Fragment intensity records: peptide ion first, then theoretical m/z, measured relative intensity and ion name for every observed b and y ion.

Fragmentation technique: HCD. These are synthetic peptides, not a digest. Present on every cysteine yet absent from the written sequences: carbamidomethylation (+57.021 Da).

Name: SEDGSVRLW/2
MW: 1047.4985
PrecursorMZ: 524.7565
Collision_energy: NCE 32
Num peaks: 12
205.097 80 y1
217.082 360 b2
318.181 30 y2
332.109 60 b3
474.282 120 y3
573.351 130 y4
660.383 110 y5
717.404 500 y6
731.332 50 b7
832.431 999 y7
844.416 50 b8
961.474 20 y8

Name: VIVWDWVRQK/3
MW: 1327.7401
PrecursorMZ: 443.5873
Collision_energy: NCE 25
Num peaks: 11
213.160 150 b2
358.714 30 y5 2+
416.227 30 y6 2+
431.272 30 y3
509.267 270 y7 2+
530.341 40 y4
558.801 999 y8 2+
615.343 210 y9 2+
716.420 60 y5
831.447 140 y6
1017.526 30 y7

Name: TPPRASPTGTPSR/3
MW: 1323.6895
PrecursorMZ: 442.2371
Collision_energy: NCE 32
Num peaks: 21
175.119 60 y1
180.106 50 y3 2+
199.108 80 b2
230.629 10 y4 2+
262.151 30 y2
305.669 30 b6 2+
354.195 30 b7 2+
358.190 30 y7 2+
359.204 210 y3
433.230 10 b9 2+
460.251 30 y4
515.275 20 y10 2+
517.273 200 y5
563.802 999 y11 2+
610.331 80 b6
612.328 190 y12 2+
618.321 90 y6
715.373 40 y7
802.405 10 y8
865.453 30 b9
873.442 30 y9

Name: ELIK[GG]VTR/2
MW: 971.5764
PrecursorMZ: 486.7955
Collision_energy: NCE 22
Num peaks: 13
175.119 190 y1
243.134 460 b2
276.167 539 y2
309.190 180 y4 2+
356.218 160 b3
365.732 839 y5 2+
375.235 669 y3
422.274 130 y6 2+
598.356 100 b4
617.373 999 y4
697.424 100 b5
730.457 709 y5
798.472 40 b6

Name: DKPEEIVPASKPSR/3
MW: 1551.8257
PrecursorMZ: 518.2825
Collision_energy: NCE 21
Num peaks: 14
244.129 160 b2
359.204 30 y3
371.714 230 y7 2+
406.213 20 b7 2+
421.248 20 y8 2+
477.790 10 y9 2+
542.311 20 y10 2+
574.331 20 y5
599.267 20 b5
606.833 30 y11 2+
655.359 999 y12 2+
712.351 70 b6
742.421 140 y7
811.420 80 b7

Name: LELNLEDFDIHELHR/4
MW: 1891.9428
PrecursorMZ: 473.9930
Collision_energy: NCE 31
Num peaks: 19
175.119 270 y1
243.134 629 b2
312.178 170 y2
346.185 500 y5 2+
356.218 180 b3
402.727 420 y6 2+
425.262 270 y3
460.241 360 y7 2+
470.261 509 b4
513.251 20 y12 3+
533.775 470 y8 2+
554.305 519 y4
583.345 200 b5
591.289 999 y9 2+
655.810 240 y10 2+
691.363 659 y5
712.352 40 y11 2+
804.448 120 y6
919.474 130 y7

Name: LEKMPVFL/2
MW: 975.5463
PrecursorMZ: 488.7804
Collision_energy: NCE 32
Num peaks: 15
132.102 519 y1
243.134 170 b2
279.170 999 y2
300.165 70 b5 2+
349.699 40 b6 2+
371.229 130 b3
378.239 20 y3
475.292 280 y4
502.269 460 b4
599.322 140 b5
606.332 90 y5
698.391 569 b6
734.427 290 y6
845.459 170 b7
863.470 150 y7

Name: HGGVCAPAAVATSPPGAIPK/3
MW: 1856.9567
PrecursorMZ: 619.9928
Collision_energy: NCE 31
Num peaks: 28
147.113 140 y1
195.088 40 b2
244.166 370 y2
291.626 60 b6 2+
291.684 20 y6 2+
340.153 330 b7 2+
340.211 270 y7 2+
351.178 40 b4
357.250 40 y3
375.671 490 b8 2+
383.727 30 y8 2+
411.190 579 b9 2+
460.724 230 b10 2+
496.243 100 b11 2+
511.208 50 b5
546.766 40 b12 2+
582.245 539 b6
582.361 140 y6
679.414 899 y7
750.335 380 b8
766.446 270 y8
821.372 999 b9
867.493 330 y9
920.441 250 b10
938.531 290 y10
991.478 130 b11
1037.599 30 y11
1179.557 50 b13

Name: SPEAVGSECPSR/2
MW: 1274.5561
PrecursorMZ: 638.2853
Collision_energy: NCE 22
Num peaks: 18
185.092 80 b2
314.135 150 b3
359.204 150 y3
385.172 360 b4
484.240 569 b5
519.234 110 y4
541.262 110 b6
546.243 70 y10 2+
594.769 80 y11 2+
628.294 30 b7
648.277 90 y5
735.309 190 y6
757.336 70 b8
792.331 999 y7
891.399 320 y8
917.367 80 b9
962.436 160 y9
1091.479 80 y10

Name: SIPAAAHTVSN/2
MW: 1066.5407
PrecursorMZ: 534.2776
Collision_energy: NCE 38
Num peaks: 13
133.061 999 y1
201.123 370 b2
220.093 529 y2
324.677 150 b7 2+
375.201 80 b8 2+
434.220 340 y9 2+
557.268 100 y5
628.305 60 y6
648.346 220 b7
699.342 210 y7
749.394 60 b8
770.379 190 y8
867.432 200 y9

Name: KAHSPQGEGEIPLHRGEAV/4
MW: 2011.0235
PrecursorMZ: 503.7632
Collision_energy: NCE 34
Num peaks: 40
118.086 200 y1
189.123 90 y2
200.139 40 b2
212.619 30 b4 2+
261.145 150 b5 2+
325.174 90 b6 2+
334.677 180 y6 2+
337.198 180 b3
353.685 70 b7 2+
391.219 50 y7 2+
418.206 140 b8 2+
424.230 210 b4
439.746 989 y8 2+
446.717 170 b9 2+
496.288 170 y9 2+
497.923 10 y14 3+
511.239 669 b10 2+
521.283 30 b5
530.274 80 y15 3+
531.289 200 y5
567.781 190 b11 2+
589.320 170 y11 2+
608.643 30 b17 3+
616.307 10 b12 2+
632.322 50 b18 3+
649.342 60 b6
653.841 40 y12 2+
668.347 639 y6
682.352 230 y13 2+
706.363 30 b7
746.381 20 y14 2+
781.432 260 y7
794.908 20 y15 2+
835.406 30 b8
878.484 999 y8
892.427 30 b9
991.568 40 y9
1021.470 140 b10
1134.554 20 b11
1177.632 20 y11

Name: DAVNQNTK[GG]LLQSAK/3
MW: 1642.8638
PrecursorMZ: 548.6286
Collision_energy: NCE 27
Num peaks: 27
147.113 70 y1
187.071 619 b2
218.150 60 y2
273.666 10 y5 2+
286.140 150 b3
305.182 240 y3
330.208 10 y6 2+
400.183 30 b4
433.241 260 y4
451.277 130 y7 2+
501.801 110 y8 2+
528.241 20 b5
546.325 440 y5
558.822 90 y9 2+
606.323 20 b10 2+
622.852 210 y10 2+
642.284 30 b6
659.409 619 y6
679.873 999 y11 2+
729.407 799 y12 2+
743.332 40 b7
764.926 20 y13 2+
901.547 110 y7
985.470 20 b8
1002.594 90 y8
1116.637 160 y9
1244.696 20 y10

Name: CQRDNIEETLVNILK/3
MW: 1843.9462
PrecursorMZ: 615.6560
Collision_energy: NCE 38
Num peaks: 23
147.113 180 y1
187.144 90 y3 2+
260.197 230 y2
280.616 40 b4 2+
289.096 50 b2
337.637 270 b5 2+
373.281 100 y3
394.179 60 b6 2+
445.198 50 b3
458.701 50 b7 2+
487.324 230 y4
560.225 130 b4
573.746 10 b9 2+
586.392 260 y5
674.267 999 b5
699.476 110 y6
787.352 240 b6
800.524 130 y7
916.394 170 b7
929.567 110 y8
1045.437 60 b8
1058.609 50 y9
1146.484 10 b9